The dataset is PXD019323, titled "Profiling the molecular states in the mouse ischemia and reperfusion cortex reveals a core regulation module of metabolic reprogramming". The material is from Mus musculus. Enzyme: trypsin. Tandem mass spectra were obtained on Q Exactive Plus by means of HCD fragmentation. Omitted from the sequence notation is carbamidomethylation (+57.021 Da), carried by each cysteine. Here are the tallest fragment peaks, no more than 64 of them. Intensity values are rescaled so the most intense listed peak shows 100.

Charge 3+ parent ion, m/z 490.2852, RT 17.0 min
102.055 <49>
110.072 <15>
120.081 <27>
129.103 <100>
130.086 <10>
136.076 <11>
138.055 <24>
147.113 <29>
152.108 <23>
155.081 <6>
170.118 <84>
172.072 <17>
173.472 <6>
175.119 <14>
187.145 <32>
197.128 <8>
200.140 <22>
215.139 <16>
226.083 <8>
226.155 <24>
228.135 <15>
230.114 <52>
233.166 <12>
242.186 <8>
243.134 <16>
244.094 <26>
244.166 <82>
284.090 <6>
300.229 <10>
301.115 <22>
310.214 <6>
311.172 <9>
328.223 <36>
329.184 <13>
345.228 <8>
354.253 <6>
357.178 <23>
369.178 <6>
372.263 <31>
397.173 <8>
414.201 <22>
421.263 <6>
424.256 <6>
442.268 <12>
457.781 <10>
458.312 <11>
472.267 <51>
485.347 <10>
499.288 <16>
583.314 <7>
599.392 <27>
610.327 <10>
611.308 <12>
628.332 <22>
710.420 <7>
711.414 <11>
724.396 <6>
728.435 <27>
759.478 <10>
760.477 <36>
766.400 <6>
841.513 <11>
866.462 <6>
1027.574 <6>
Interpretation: LK(+86.04)NGELENIKPK
Probability correct: 50%
What each peak is:
102.055 <49> (imm. E)
110.072 <15> (?)
120.081 <27> (?)
129.103 <100> (y1-H2O)
130.086 <10> (y1-NH3)
136.076 <11> (?)
138.055 <24> (?)
147.113 <29> (y1)
152.108 <23> (?)
155.081 <6> (?)
170.118 <84> (?)
172.072 <17> (?)
173.472 <6> (?)
175.119 <14> (?)
187.145 <32> (?)
197.128 <8> (?)
200.140 <22> (?)
215.139 <16> (?)
226.083 <8> (?)
226.155 <24> (y2-H2O)
228.135 <15> (?)
230.114 <52> (?)
233.166 <12> (?)
242.186 <8> (?)
243.134 <16> (?)
244.094 <26> (?)
244.166 <82> (y2)
284.090 <6> (?)
300.229 <10> (a2)
301.115 <22> (NGE internal)
310.214 <6> (b2-H2O)
311.172 <9> (?)
328.223 <36> (b2)
329.184 <13> (?)
345.228 <8> (?)
354.253 <6> (y3-H2O)
357.178 <23> (LEN internal)
369.178 <6> (?)
372.263 <31> (y3)
397.173 <8> (?)
414.201 <22> (NGEL internal)
421.263 <6> (y7 2+)
424.256 <6> (b3-H2O)
442.268 <12> (b3)
457.781 <10> (?)
458.312 <11> (?)
472.267 <51> (?)
485.347 <10> (y4)
499.288 <16> (b4)
583.314 <7> (?)
599.392 <27> (y5)
610.327 <10> (b5-H2O)
611.308 <12> (b5-NH3)
628.332 <22> (b5)
710.420 <7> (y6-H2O)
711.414 <11> (y6-NH3)
724.396 <6> (b6-NH3)
728.435 <27> (y6)
759.478 <10> (?)
760.477 <36> (?)
766.400 <6> (?)
841.513 <11> (y7)
866.462 <6> (?)
1027.574 <6> (y9)